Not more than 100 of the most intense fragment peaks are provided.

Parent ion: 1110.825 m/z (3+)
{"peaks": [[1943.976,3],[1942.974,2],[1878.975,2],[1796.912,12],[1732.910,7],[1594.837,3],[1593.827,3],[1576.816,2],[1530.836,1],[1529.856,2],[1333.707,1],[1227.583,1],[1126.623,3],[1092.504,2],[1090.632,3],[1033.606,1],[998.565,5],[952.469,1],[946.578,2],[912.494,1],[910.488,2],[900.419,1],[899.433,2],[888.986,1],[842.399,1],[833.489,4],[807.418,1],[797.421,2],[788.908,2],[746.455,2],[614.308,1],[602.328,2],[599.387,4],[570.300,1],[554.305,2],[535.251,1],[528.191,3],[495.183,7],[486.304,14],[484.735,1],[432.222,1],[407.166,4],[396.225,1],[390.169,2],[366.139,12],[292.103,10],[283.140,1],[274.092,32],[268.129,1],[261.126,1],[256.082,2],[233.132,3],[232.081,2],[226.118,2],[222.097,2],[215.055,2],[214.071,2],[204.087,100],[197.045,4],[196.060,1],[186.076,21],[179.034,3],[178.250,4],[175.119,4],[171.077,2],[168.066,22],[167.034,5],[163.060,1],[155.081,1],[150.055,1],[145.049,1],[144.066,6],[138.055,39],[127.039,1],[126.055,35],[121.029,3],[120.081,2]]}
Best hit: M[+15.9949]IEN[+1735.6293]GSLSFLPTLR at M+1
Certainty: strong
Alternative assignments: none
Modified residues: oxidation on M1 and an N-glycan of composition HexNAc4Hex3Fuc1NeuAc1 on N4; Formula: C137H225N23O69S; Theoretical neutral mass: 3328.4525 Da; Share of listed intensity explained: 69%; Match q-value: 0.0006; Observed mass: 3329.453 Da (M+1 peak); Stretches of unproven order: M1-I2, P11-L13
Peak assignments:
120.081  imm F
138.055  ox HexNAc fragment
144.066  ox HexNAc fragment
168.066  ox HexNAc-2H2O
175.119  y1
186.076  ox HexNAc-H2O
204.087  ox HexNAc
233.132  a2
261.126  b2
274.092  ox NeuAc-H2O
292.103  ox NeuAc
366.139  ox HexHexNAc
390.169  b3
486.304  y4
528.191  ox Hex2HexNAc
599.387  y5
746.455  y6
797.421  Y0^2
833.489  y7
946.578  y8
1033.606  y9
1090.632  y10
1333.707  y12
1593.827  Y0
1594.837  Y0 13C
1796.912  Y1
1942.974  Y1+Fuc
1943.976  Y1+Fuc 13C

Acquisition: Organism: Homo sapiens. Spatial proteomics of human lumbar intervertebral discs from a young and an aged cadaver, sampling 11 locations (outer and inner annulus fibrosus, nucleus pulposus and transition zone) across three disc levels to build a reference proteome and describe age-related changes. Sample conditions: material: intervertebral disc; extract: 4M guanidine hydrochloride extract, tryptic peptides; fraction: high pH reversed-phase fraction 2. The proteins had been digested by trypsin. Acquisition: HCD on Orbitrap Fusion Lumos.